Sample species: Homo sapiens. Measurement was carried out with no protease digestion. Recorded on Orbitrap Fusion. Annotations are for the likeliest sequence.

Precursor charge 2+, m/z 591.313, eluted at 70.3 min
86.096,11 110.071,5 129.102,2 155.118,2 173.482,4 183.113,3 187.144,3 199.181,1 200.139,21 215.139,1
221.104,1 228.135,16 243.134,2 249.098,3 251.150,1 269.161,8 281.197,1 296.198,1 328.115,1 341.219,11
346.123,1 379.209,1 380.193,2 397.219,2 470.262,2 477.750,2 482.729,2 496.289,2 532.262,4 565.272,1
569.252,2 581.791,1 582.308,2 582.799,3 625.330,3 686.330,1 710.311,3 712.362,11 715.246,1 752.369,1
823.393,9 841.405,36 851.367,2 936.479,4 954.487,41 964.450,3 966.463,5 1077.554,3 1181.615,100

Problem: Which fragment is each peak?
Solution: 269.161: y2 +HL, 397.219: y3 +Q, 496.289: y4 +V, 625.330: y5 +E, 712.362: y6 +S, 841.405: y7 +E, 954.487: y8 +I, 477.750: y8 2+, 228.135: b2 +NL, 341.219: b3 +I, 470.262: b4 +E, 686.330: b6 +SE, 251.150: y2-H2O, 379.209: y3-H2O, 380.193: y3-NH3, 823.393: y7-H2O, 936.479: y8-H2O, 200.139: a2, 582.308: precursor-H2O 2+, 582.799: precursor-NH3 2+, 1181.615: precursor, 215.139: internal IE-CO, 243.134: internal IE, 328.115: internal ESE-H2O, 346.123: internal ESE, 86.096: Imm-L/I, 110.071: Imm-H

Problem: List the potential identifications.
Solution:
1. NLIESEVQHL - 0.99

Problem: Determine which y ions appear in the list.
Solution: y2, y3, y4, y5, y6, y7 and y8.